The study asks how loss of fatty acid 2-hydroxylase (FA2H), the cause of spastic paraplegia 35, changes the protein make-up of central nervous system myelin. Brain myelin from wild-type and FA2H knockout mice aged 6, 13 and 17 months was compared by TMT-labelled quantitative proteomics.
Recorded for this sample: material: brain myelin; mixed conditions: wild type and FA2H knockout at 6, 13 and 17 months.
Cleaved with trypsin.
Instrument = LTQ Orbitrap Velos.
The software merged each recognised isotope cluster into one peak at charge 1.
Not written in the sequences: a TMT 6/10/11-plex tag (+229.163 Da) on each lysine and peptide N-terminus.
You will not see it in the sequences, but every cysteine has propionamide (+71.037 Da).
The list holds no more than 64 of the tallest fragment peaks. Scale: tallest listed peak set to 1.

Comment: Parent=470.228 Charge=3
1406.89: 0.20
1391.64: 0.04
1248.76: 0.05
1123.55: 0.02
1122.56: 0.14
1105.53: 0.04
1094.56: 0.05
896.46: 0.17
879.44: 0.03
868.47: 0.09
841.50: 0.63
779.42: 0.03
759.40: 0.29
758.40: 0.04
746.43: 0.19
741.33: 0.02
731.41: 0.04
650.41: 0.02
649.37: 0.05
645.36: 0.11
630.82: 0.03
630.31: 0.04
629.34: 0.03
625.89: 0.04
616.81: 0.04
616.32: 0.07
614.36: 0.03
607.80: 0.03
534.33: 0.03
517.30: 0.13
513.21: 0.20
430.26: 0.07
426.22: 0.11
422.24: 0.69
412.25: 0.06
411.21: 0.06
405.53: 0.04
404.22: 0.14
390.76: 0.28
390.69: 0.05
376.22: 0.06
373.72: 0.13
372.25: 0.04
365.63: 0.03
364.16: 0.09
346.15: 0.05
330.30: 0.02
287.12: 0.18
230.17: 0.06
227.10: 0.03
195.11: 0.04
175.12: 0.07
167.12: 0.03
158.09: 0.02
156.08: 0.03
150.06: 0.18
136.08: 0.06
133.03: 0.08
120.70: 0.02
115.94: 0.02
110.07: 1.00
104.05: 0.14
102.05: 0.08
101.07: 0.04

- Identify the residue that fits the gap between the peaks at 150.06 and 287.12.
  The step is 137.06; histidine (H) has residue mass 137.06 and matches it.

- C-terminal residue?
  Methionine, written M.

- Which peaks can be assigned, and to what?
  110.07 [imm. H], 759.40 [b4], 513.21 [y4], 287.12 [y2], 150.06 [y1], 896.46 [b5], 1122.56 [b7], 404.22 [b1], 104.05 [imm. M], 517.30 [b2], 645.36 [b3], 364.16 [int. HPE], 868.47 [a5], 102.05 [imm. E], 230.17 [tag ion], 376.22 [a1], 1094.56 [a7], 346.15 [int. HPE-H2O], 101.07 [imm. Q], 1105.53 [b7-NH3], 630.31 [b8++], 731.41 [a4], 227.10 [int. PE], 879.44 [b5-NH3]

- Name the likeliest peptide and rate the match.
  CLQNHPEHM
Confidence: secure, 99%

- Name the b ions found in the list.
  b1, b2, b3, b4, b5, b7 and b8.

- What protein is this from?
  Glycerol-3-phosphate dehydrogenase [NAD(+)], cytoplasmic (Gpd1, P13707), residues 341 to 349.